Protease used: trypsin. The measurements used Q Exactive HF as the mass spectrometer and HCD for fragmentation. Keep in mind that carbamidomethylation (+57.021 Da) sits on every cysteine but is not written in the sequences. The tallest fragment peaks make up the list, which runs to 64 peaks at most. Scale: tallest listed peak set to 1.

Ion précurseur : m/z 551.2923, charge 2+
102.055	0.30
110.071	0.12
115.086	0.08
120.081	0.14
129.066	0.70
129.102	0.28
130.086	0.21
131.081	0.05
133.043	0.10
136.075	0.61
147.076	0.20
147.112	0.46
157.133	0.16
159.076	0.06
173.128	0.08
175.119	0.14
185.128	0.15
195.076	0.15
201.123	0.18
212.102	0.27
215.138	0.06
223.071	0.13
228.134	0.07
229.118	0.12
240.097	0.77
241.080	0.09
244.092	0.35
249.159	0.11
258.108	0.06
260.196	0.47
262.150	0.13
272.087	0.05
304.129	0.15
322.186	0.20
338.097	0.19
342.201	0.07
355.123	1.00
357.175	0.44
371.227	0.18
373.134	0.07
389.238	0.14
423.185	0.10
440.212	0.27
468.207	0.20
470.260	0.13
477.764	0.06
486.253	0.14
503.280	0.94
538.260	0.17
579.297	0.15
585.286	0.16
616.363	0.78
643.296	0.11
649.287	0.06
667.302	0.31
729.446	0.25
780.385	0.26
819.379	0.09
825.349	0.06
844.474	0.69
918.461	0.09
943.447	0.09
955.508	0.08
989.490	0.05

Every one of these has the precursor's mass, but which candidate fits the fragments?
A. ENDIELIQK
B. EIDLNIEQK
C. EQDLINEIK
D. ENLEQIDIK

C fits best. b and y ions matched in the spectrum: 2 for A, 2 for B, 9 for C and 5 for D.

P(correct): 0.99
Peak assignments:
m/z 102.055: a1+
m/z 129.102: y1-H2O+
m/z 130.086: y1-NH3+
m/z 147.112: y1+
m/z 201.123: int(DL-CO)
m/z 228.134: int(IN)
m/z 229.118: int(DL)
m/z 240.097: b2-H2O+
m/z 241.080: b2-NH3+
m/z 244.092: int(QD)
m/z 258.108: b2+
m/z 260.196: y2+
m/z 342.201: int(DLI)
m/z 355.123: b3-H2O+
m/z 357.175: int(QDL)
m/z 371.227: y3-H2O+
m/z 373.134: b3+
m/z 389.238: y3+
m/z 468.207: b4-H2O+
m/z 470.260: int(QDLI)
m/z 477.764: y8-H2O++
m/z 486.253: y4-NH3+
m/z 503.280: y4+
m/z 616.363: y5+
m/z 729.446: y6+
m/z 844.474: y7+
m/z 955.508: y8-NH3+
Likely interfering peptide: ASYLEFESR [z=2] - b2+ 159.076, y1+ 175.119, y2+ 262.150, y4+ 538.260, y5+ 667.302, y6+ 780.385, y7+ 943.447